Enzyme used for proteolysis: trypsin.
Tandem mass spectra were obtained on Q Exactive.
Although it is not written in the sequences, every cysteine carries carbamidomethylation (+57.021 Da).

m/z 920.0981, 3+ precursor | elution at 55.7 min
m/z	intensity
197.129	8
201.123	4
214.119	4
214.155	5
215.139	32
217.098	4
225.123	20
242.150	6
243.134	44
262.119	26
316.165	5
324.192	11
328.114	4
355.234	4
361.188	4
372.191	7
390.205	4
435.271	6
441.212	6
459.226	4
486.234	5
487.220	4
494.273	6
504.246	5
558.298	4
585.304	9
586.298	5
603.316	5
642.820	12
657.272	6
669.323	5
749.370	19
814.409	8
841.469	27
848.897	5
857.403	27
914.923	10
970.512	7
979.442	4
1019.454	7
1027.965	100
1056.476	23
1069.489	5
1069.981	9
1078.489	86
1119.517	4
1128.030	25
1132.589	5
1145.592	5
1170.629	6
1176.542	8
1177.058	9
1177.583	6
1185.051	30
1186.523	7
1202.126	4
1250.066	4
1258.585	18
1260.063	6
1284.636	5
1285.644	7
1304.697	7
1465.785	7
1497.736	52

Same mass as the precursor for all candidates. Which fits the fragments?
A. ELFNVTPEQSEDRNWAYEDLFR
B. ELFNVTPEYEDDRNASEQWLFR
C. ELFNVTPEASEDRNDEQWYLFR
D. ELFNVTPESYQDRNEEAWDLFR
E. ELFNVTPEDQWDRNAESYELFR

E: ELFNVTPEDQWDRNAESYELFR.

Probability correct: 99%
Fragment annotation: 1027.965 (y16(2+)), 1078.489 (y17(2+)), 243.134 (b2), 215.139 (a2), 1185.051 (y19(2+)), 857.403 (y13(2+)), 262.119 (internal-FN), 1128.030 (y18(2+)), 225.123 (b2-H2O), 1258.585 (y20(2+)), 642.820 (y10(2+)), 914.923 (y14(2+)), 585.304 (b5-H2O), 1069.981 (y17-NH3(2+)), 814.409 (y6), 1176.542 (y19-NH3(2+)), 1019.454 (y16-NH3(2+)), 372.191 (b3-H2O), 1285.644 (y10 13C), 435.271 (y3), 603.316 (b5), 486.234 (b4-H2O), 1284.636 (y10), 504.246 (b4), 586.298 (b5-NH3), 1069.489 (y17-H2O(2+)), 848.897 (y13-NH3(2+)), 487.220 (b4-NH3), 1119.517 (y18-NH3(2+)), 361.188 (internal-FNV), 1250.066 (y20-NH3(2+)), 390.205 (b3), 214.119 (internal-NV), 979.442 (y15(2+)), 201.123 (internal-VT)